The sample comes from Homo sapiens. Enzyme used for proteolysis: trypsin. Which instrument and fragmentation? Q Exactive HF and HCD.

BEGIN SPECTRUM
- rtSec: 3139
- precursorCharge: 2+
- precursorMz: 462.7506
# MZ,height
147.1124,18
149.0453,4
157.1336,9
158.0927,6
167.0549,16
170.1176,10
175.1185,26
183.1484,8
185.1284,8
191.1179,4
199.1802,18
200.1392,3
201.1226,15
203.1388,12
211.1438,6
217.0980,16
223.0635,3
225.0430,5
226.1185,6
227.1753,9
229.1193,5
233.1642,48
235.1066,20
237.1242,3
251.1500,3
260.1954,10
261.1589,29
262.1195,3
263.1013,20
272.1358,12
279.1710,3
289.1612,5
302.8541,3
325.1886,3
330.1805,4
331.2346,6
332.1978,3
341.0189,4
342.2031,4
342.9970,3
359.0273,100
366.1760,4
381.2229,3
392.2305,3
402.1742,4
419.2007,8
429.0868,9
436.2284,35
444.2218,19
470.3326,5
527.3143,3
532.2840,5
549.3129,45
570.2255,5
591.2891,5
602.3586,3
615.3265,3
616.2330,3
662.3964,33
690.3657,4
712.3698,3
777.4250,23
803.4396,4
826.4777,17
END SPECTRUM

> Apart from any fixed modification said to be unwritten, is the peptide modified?
No modification to report.

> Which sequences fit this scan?
FDILFNR (99%)

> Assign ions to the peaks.
- 158.09: y1-NH3
- 175.12: y1
- 235.11: a2
- 263.10: b2
- 272.14: y2-NH3
- 289.16: y2
- 342.20: int(DIL)
- 419.20: y3-NH3
- 436.23: y3
- 532.28: y4-NH3
- 549.31: y4
- 662.40: y5
- 777.43: y6

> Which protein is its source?
CWF19-like protein 1 (CWF19L1, Q69YN2), residues 18 to 24.